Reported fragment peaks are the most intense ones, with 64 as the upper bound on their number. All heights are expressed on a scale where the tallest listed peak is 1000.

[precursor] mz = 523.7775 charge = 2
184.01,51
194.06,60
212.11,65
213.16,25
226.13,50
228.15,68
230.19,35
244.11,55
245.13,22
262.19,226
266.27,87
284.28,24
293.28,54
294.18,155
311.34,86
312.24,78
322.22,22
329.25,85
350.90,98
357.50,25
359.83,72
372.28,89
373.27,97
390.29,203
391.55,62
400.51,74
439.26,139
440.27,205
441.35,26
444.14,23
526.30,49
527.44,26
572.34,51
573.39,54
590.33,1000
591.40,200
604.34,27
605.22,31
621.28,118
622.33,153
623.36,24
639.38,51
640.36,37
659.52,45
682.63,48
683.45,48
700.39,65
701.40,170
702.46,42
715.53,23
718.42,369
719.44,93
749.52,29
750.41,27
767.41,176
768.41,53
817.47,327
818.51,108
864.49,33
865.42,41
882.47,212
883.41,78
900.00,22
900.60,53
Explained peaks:
212.11: b2-H2O
230.19: b2
262.19: y2
311.34: b3-H2O
329.25: b3
350.90: y6-H2O^2+
372.28: y3-H2O
373.27: y3-NH3
390.29: y3
439.26: b4-H2O
440.27: b4-NH3
441.35: b4-NH3 isotope
526.30: b5-H2O
572.34: y5-H2O
573.39: y5-NH3
590.33: y5
591.40: y5 isotope
639.38: b6-H2O
700.39: y6-H2O
701.40: y6-NH3
702.46: y6-NH3 isotope
718.42: y6
719.44: y6 isotope
767.41: b7-H2O
817.47: y7
818.51: y7 isotope
882.47: b8-H2O
Possible identities:
1) QTVQSLQDK (0.99)
Modifications: none
Calculated mass: 1045.5404 Da
Precursor mass error: +0.1 ppm
Explained intensity: 69%
Bond coverage: 5 of 8
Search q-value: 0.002
Protein's organism: Bdellovibrio bacteriovorus

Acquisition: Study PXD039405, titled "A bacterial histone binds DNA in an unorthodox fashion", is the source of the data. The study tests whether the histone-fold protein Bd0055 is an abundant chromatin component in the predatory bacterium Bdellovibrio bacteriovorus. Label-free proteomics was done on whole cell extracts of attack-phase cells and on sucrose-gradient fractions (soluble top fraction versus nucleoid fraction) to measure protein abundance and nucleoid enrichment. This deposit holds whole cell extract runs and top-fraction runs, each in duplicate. Recorded for this sample: organism: Bdellovibrio bacteriovorus; material: cells; extract: sucrose gradient top fraction (soluble cytosolic proteins); method: LTQ Orbitrap Velos, CID, 120 min stepped gradient. Protein digestion was performed with trypsin. The peptide ions were fragmented by CID. Expect fragment mass errors of up to 0.5 m/z.